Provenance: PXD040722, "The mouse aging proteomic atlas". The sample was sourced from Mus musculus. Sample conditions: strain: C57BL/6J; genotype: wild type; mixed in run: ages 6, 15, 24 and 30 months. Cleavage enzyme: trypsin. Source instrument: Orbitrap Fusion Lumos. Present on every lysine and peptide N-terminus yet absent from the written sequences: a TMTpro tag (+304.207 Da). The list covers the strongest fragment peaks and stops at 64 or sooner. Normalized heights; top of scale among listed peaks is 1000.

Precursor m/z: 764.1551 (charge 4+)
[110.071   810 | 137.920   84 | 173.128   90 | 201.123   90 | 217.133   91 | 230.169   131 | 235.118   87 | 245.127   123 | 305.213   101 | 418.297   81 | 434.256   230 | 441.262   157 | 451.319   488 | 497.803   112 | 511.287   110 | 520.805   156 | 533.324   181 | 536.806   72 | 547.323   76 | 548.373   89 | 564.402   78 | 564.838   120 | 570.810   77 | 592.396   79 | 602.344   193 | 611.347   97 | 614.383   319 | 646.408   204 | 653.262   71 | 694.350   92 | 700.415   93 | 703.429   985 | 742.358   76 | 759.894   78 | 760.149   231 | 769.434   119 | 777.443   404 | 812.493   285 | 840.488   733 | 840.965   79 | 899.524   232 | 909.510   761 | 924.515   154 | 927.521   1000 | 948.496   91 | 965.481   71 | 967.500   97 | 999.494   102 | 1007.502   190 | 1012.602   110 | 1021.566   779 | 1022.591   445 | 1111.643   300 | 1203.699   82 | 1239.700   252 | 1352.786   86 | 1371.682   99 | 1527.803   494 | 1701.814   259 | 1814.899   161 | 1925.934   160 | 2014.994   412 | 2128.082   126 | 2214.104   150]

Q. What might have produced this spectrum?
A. EVLGHSIAQLNAENDHPFYYK
Assignment confidence: 0.99

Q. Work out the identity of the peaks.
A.
* 110.071 = imm H
* 173.128 = int. SI-28
* 201.123 = int. SI
* 217.133 = int. PF-28
* 235.118 = int. HP
* 245.127 = int. PF
* 305.213 = cleaved tag
* 434.256 = b1
* 451.319 = y1
* 511.287 = y5(2+)
* 520.805 = b7(2+)
* 533.324 = b2
* 547.323 = b8-18(2+)
* 611.347 = b9-18(2+)
* 614.383 = y2
* 646.408 = b3
* 694.350 = y8(2+)
* 703.429 = b4
* 759.894 = prec-17(4+)
* 760.149 = prec-17(4+) iso1
* 769.434 = b12(2+)
* 777.443 = y3
* 812.493 = a5
* 840.488 = b5
* 899.524 = a6
* 909.510 = b6-18
* 924.515 = y4
* 927.521 = b6
* 948.496 = b15(2+)
* 1007.502 = y14(2+)
* 1021.566 = y5
* 1022.591 = b7-18
* 1111.643 = b8
* 1239.700 = b9
* 1352.786 = b10
* 1701.814 = y11
* 1814.899 = y12
* 1925.934 = y13-17
* 2214.104 = y16

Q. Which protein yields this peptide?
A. Kininogen-1 (Kng1, O08677), residues 279 to 299.

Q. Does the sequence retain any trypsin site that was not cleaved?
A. The peptide contains none.

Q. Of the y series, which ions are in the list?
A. y1, y2, y3, y4, y5, y8, y11, y12, y14 and y16.

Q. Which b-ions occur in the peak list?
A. b1, b2, b3, b4, b5, b6, b7, b8, b9, b10, b12 and b15.